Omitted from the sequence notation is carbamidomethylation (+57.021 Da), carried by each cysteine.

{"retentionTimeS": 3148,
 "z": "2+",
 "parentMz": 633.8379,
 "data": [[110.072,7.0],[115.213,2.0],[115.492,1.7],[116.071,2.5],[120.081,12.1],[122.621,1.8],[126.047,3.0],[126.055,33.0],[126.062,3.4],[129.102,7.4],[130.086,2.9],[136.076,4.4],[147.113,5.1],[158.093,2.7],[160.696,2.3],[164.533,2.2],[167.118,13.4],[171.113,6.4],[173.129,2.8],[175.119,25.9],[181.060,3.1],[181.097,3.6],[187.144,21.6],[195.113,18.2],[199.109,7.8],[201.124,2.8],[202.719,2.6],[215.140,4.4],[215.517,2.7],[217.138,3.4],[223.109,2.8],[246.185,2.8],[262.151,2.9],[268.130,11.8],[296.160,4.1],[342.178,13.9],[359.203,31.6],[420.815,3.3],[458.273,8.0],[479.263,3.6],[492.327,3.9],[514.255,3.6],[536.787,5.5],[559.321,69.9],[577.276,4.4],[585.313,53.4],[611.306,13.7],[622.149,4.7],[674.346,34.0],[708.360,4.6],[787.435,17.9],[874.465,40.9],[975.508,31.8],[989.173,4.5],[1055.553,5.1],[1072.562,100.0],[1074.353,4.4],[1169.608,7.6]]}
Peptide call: PPPTSLDTVPSR
Est. probability: 0.99
Chemical formula: C55H91N15O19; Calculated monoisotopic mass: 1265.6616 Da; Backbone bonds with an ion: 11 of 11; Protein match: Procollagen galactosyltransferase 2 (COLGALT2, Q8IYK4); Residues: 612-623
Peak annotations: 158.09 = y1-NH3; 167.12 = a2; 171.11 = int(PT-CO); 173.13 = int(SL-CO); 175.12 = y1; 181.10 = int(PT-H2O); 195.11 = b2; 199.11 = int(PT); 201.12 = int(SL); 262.15 = y2; 296.16 = int(PPT); 342.18 = y3-NH3; 359.20 = y3; 458.27 = y4; 514.26 = int(PTSLD); 536.79 = y10²⁺; 559.32 = y5; 585.31 = y11²⁺; 611.31 = int(PPTSLD); 674.35 = y6; 708.36 = b7; 787.44 = y7; 874.47 = y8; 975.51 = y9; 1072.56 = y10; 1169.61 = y11

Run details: In terms of species, the sample is from Homo sapiens. MS/MS fragmentation: HCD.